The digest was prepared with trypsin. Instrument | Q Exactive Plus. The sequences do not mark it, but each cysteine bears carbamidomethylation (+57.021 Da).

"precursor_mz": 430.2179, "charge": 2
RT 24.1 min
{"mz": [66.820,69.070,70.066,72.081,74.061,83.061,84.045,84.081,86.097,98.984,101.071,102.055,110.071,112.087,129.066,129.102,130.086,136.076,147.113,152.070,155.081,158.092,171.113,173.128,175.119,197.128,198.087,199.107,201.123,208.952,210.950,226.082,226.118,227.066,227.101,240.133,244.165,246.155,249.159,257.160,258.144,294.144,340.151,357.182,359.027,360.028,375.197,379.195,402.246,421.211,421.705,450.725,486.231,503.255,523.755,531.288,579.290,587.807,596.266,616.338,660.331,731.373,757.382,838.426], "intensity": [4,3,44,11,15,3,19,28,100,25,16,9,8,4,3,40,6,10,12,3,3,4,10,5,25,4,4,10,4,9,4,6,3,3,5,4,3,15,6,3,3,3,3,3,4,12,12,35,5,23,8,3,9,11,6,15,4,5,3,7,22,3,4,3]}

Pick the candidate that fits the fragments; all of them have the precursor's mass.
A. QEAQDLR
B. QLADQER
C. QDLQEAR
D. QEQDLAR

Best fit: C

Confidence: almost certain, 99%
Explained peaks:
- 86.097: Imm-L/I
- 175.119: y1
- 421.211: prec-H2O²⁺
- 84.045: Imm-E-H2O
- 101.071: a1
- 246.155: y2
- 375.197: y3
- 503.255: y4
- 102.055: Imm-E
- 486.231: y4-NH3
- 421.705: prec-NH3²⁺
- 616.338: y5
- 226.082: b2-H2O
- 112.087: Imm-R-NH3
- 158.092: y1-NH3
- 227.066: b2-NH3
- 731.373: y6
- 596.266: b5-H2O
- 340.151: b3-NH3